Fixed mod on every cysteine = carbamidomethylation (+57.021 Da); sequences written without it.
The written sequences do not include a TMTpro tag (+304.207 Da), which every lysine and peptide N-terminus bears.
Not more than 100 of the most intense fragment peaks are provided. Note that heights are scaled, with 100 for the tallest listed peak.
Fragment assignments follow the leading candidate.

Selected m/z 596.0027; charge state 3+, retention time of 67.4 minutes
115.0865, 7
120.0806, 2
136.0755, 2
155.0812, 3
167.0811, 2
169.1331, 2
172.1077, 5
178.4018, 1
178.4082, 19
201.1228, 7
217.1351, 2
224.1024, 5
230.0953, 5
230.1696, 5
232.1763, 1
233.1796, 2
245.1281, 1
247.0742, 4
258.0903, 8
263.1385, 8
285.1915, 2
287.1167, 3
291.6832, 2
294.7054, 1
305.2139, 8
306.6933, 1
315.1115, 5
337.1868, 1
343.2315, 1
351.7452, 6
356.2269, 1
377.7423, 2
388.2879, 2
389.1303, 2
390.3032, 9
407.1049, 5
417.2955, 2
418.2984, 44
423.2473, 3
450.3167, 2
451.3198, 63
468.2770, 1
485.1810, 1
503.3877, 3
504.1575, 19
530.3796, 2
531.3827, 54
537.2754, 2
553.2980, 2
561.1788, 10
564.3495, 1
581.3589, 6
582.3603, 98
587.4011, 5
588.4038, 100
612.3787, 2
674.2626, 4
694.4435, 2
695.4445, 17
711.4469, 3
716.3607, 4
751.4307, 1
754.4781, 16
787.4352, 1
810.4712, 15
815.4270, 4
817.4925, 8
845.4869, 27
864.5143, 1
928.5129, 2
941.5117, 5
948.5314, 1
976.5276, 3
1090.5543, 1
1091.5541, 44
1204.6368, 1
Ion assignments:
451.3198: y1
582.3603: y2
291.6832: y2^2+
695.4445: y3
810.4712: y4
941.5117: y5
418.2984: b1
531.3827: b2
588.4038: b3
845.4869: b5
976.5276: b6
1091.5541: b7
1204.6368: b8
564.3495: y2-18
390.3032: a1
503.3877: a2
817.4925: a5
948.5314: a6
155.0812: int(GP)
230.0953: int(PC-28)
247.0742: int(MD)
258.0903: int(PC)
315.1115: int(GPC)
389.1303: int(PCM)
407.1049: int(CMD)
504.1575: int(PCMD)
305.2139: tag ion
Possible peptides:
1. LLGPCMDIMK | 0.99
Modifications: only the fixed ones
Formula: C66[13C]14H138N14[15N]4O20S3
Error: +0.8 ppm
Bond coverage: 8 of 9
Protein: cAMP-dependent protein kinase type II-alpha regulatory subunit (PRKAR2A, P13861)
Neutral mass: 1784.986 Da
Order not fixed by the main ion series: P4-C5

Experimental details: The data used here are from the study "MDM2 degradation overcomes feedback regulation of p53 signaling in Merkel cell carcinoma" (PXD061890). Species of origin: Homo sapiens. Cleavage enzyme: trypsin. MS instrument: Orbitrap Fusion Lumos | fragmentation: HCD.